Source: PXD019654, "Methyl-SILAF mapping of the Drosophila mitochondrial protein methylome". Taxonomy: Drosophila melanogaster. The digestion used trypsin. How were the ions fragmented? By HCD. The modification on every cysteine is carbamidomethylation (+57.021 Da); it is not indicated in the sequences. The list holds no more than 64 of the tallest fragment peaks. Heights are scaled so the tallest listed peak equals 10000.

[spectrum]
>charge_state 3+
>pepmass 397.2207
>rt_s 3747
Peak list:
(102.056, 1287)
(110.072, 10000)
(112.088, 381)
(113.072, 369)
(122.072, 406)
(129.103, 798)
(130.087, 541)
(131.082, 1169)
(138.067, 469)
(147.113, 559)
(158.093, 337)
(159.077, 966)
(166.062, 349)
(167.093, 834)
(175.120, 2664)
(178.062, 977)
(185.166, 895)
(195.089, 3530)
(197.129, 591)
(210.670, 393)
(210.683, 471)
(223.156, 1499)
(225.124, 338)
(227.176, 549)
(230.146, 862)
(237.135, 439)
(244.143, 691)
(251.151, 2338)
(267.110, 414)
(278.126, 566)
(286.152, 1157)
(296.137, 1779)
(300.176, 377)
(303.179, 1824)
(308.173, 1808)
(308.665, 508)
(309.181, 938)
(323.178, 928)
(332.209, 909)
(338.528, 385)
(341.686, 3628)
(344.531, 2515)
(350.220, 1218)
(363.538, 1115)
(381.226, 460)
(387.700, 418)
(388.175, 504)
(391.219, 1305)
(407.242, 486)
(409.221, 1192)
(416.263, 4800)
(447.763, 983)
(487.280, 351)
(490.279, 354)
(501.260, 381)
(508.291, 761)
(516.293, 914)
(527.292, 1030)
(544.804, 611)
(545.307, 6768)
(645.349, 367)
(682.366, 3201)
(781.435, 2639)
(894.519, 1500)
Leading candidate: TGHLVHELQR, probability 99%
Mods: none; Formula: C51H84N18O15; Matched intensity: 84%; Backbone bonds with an ion: 9 of 9; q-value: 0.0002; Cleavage: one end was not made by the enzyme
Labelled peaks: immonium E at 102.056; immonium H at 110.072; immonium R-NH3 at 112.088; a2 at 131.082; y1-NH3 at 158.093; b2 at 159.077; int(GH-CO) at 167.093; y1 at 175.120; int(GH) at 195.089; int(HL-CO) at 223.156; int(VH) at 237.135; int(HL) at 251.151; int(HE) at 267.110; b3-H2O at 278.126; y2-NH3 at 286.152; b3 at 296.137; y2 at 303.179; int(GHL) at 308.173; b6 2+ at 323.178; y5 2+ at 341.686; y8 3+ at 344.531; int(HLV) at 350.220; y9 3+ at 363.538; a4 at 381.226; b7 2+ at 387.700; y6 2+ at 391.219; int(GHLV) at 407.242; b4 at 409.221; y3 at 416.263; y7 2+ at 447.763; int(HLVH) at 487.280; b5-H2O at 490.279; b5 at 508.291; y8 2+ at 516.293; y4-H2O at 527.292; y9 2+ at 544.804; y4 at 545.307; b6 at 645.349; y5 at 682.366; y6 at 781.435; y7 at 894.519